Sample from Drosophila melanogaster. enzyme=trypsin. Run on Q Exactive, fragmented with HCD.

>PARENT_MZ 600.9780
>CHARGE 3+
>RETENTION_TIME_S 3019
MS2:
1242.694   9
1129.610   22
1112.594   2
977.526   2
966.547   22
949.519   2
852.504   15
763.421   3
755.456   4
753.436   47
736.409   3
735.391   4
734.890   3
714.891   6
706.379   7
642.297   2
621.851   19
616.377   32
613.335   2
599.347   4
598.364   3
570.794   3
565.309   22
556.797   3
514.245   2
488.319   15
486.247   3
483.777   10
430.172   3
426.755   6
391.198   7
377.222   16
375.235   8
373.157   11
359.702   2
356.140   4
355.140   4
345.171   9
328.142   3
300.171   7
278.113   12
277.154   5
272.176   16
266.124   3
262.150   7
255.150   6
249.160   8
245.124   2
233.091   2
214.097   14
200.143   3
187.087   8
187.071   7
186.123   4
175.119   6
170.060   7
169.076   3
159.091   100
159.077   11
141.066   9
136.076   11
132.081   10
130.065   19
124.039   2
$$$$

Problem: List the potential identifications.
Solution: GEWWLYNVHQLLSR 99%

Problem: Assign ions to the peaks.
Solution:
159.091: immonium W
753.436: y6
616.377: y5
565.309: y9^2
1129.610: y9
966.547: y8
621.851: y10^2
377.222: y6^2
272.176: int(WL-CO)
488.319: y4
852.504: y7
278.113: int(YN)
136.076: immonium Y
159.077: a2
483.777: y8^2
1242.694: y10
249.160: int(LY-CO)
375.235: y3
391.198: int(LYN)
300.171: int(WL)
706.379: y11-NH3^2
187.071: b2
262.150: y2
175.119: y1
714.891: y11^2
426.755: y7^2
277.154: int(LY)
599.347: y5-NH3
355.140: b3-H2O
486.247: int(WWL)
556.797: y9-NH3^2
266.124: int(HQ)
736.409: y6-NH3
598.364: y5-H2O
613.335: y10-NH3^2
949.519: y8-NH3
245.124: y2-NH3

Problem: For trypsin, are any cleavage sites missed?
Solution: No missed cleavages.

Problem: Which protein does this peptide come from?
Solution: Larval serum protein 1 alpha chain (Lsp1alpha, P11995), residues 351 to 364; number of other genes with the same peptide: 1.